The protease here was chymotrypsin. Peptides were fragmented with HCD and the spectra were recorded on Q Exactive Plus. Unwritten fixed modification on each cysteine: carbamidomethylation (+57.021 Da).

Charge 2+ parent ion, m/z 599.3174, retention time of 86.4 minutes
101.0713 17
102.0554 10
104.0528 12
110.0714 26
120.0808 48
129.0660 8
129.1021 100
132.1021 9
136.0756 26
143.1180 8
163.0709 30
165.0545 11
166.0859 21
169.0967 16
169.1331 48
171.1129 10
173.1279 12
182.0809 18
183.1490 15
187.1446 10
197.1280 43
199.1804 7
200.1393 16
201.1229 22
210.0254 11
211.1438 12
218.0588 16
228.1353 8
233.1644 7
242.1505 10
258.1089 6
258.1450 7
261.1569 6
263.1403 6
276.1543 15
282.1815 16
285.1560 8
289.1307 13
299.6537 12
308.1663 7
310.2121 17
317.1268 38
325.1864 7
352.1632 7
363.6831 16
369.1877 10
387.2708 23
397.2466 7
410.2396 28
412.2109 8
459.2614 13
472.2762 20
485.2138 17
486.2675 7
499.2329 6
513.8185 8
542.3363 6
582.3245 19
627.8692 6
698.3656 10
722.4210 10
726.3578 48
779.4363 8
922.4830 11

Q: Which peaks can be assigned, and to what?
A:
  101.0713 imm Q
  163.0709 y2
  218.0588 b2
  258.1450 y3-H2O
  276.1543 y3
  282.1815 internal PAI
  289.1307 a3
  310.2121 internal PVL
  317.1268 b3
  325.1864 internal QPV
  397.2466 internal PVLS
  410.2396 internal PAIQ
  472.2762 y5
  485.2138 b5
  582.3245 y6-H2O
  698.3656 a7
  726.3578 b7
  922.4830 b9

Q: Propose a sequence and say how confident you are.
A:
- CGVPAIQPVLSG | firm

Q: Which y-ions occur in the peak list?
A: y2, y3 and y5.

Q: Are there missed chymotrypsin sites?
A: Missed cleavage count: 1; located after L10.